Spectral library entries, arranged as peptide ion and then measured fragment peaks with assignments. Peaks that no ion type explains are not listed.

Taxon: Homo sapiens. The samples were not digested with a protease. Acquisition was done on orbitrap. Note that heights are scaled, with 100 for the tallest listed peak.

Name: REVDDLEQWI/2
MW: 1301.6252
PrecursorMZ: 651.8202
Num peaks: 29
132.102 14 y1
159.092 100 imm W
201.124 7 internal EV-CO
229.118 3 internal EV
240.098 4 internal EQ-H2O
258.109 2 internal EQ
286.152 2 b2
318.182 7 y2
385.221 2 b3
428.230 4 y3-H2O
483.219 3 b4-NH3
500.247 18 b4
597.263 2 b5-H2O
598.247 9 b5-NH3
615.274 72 b5
700.363 2 a6
710.347 2 b6-H2O
711.335 2 b6-NH3
728.358 37 b6
829.406 28 a7
839.392 2 b7-H2O
840.373 5 b7-NH3
857.401 77 b7
957.464 53 a8
967.447 2 b8-H2O
968.433 7 b8-NH3
985.459 70 b8
1143.543 10 a9
1171.537 3 b9
Probability: 0.99

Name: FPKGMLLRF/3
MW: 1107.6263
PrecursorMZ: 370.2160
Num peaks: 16
120.081 100 imm F
226.155 4 internal PK
270.193 1 internal LR
283.177 1 internal PKG
302.153 3 internal GML
305.161 4 y2-NH3
322.187 3 y2
430.246 2 b4
435.271 13 y3
481.286 1 y8^2+
548.355 8 y4
561.286 2 b5
679.396 3 y5
736.417 47 y6
847.487 2 y7-NH3
864.511 24 y7
Probability: 0.99